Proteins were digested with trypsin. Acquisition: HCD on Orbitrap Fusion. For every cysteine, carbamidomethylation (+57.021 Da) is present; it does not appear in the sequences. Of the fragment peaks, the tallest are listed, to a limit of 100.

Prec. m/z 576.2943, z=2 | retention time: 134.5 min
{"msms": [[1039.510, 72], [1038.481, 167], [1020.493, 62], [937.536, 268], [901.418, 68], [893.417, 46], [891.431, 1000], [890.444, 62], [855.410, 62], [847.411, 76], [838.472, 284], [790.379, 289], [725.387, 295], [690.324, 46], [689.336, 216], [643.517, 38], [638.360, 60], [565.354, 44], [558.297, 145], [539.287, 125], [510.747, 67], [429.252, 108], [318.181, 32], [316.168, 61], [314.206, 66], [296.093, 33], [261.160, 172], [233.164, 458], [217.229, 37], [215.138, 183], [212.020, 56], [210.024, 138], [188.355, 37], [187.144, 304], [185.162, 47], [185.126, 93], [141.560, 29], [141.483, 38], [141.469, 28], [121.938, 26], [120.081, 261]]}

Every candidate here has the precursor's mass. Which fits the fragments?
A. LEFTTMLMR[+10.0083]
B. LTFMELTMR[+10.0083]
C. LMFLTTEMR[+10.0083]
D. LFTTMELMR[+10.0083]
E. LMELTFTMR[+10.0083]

D, LFTTMELMR[+10.0083]. For the b and y ions, the match counts are 4 for A, 5 for B, 3 for C, 8 for D and 3 for E.

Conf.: 0.99
What each peak is:
120.08	imm. F
185.13	y1
233.16	a2
261.16	b2
316.17	y2
429.25	y3
510.75	y8-H2O++
558.30	y4
689.34	y5
790.38	y6
891.43	y7
1020.49	y8-H2O